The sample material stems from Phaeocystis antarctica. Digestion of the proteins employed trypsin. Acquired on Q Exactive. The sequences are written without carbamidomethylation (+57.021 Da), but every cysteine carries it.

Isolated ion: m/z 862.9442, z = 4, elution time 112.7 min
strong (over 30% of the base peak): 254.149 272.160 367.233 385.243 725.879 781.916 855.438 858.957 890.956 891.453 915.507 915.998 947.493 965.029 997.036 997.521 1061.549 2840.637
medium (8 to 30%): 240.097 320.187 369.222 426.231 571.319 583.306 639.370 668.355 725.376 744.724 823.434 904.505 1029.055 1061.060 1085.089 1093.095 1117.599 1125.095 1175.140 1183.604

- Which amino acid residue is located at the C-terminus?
  Arginine, symbol R.

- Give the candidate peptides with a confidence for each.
  AVTIWGTDEQVQQVLAM[Oxidation]INGIVSQPDNRPPR (near certain, 99%)

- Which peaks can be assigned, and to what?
  369.22: y3 +PPR
639.37: y5 +NR
320.19: y5(2+)
426.23: y7(2+) +PD
583.31: y10(2+) +VSQ
668.36: y12(2+) +GI
725.38: y13(2+) +N
781.92: y14(2+) +I
855.44: y15(2+) +M[Oxidation]
890.96: y16(2+) +A
947.49: y17(2+) +L
997.04: y18(2+) +V
1061.06: y19(2+) +Q
1125.10: y20(2+) +Q
272.16: b3 +AVT
385.24: b4 +I
571.32: b5 +W
823.43: y15-CH4SO(2+)
858.96: y16-CH4SO(2+)
965.03: y18-CH4SO(2+)
1029.06: y19-CH4SO(2+)
1093.10: y20-CH4SO(2+)
254.15: b3-H2O
367.23: b4-H2O
891.45: y16(2+)+i

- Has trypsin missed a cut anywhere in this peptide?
  None.

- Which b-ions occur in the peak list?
  b3, b4 and b5.

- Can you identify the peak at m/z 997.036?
  The signal at m/z 997.036 corresponds to y18(2+), namely the last 18 residues (VLAMINGIVSQPDNRPPR), charge 2+.